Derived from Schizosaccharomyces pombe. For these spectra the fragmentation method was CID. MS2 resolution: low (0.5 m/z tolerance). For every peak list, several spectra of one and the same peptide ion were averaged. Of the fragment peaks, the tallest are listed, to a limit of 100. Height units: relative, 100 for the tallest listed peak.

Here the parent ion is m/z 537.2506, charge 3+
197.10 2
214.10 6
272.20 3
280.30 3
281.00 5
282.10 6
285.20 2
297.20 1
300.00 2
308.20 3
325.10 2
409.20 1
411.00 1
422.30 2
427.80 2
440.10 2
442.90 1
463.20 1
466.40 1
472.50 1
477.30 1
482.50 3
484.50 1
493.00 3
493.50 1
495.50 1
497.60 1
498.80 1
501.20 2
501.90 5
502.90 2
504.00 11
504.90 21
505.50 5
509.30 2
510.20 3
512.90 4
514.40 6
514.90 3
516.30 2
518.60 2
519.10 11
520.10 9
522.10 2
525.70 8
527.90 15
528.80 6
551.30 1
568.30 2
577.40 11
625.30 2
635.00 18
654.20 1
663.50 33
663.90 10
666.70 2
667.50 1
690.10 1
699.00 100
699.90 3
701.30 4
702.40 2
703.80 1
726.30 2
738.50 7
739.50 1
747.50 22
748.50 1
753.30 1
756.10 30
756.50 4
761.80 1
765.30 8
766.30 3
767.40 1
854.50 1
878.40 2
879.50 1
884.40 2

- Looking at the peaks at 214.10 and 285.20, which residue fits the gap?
  Between the peaks lies a gap of 71.10, matching alanine (A), for which the residue mass is 71.04.

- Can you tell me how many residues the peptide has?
  A total of 15 residues.

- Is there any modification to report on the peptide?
  Modified: yes (oxidation on M13).

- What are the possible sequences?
  VNAGDEGITSEDM[Oxidation]KK, 99%

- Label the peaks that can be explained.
  y9++ 512.90
y10++ 577.40
y11++ 635.00
y12++ 663.50
y13++ 699.00
y14++ 756.10
b2+ 214.10
b3+ 285.20
y4-H2O+ 519.10
b4-NH3+ 325.10

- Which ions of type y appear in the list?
  y9, y10, y11, y12, y13 and y14.

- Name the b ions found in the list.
  b2 and b3.

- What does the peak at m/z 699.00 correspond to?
  The ion y13++ gives the peak at m/z 699.00; it corresponds to the last 13 residues (AGDEGITSEDMKK), charge 2+.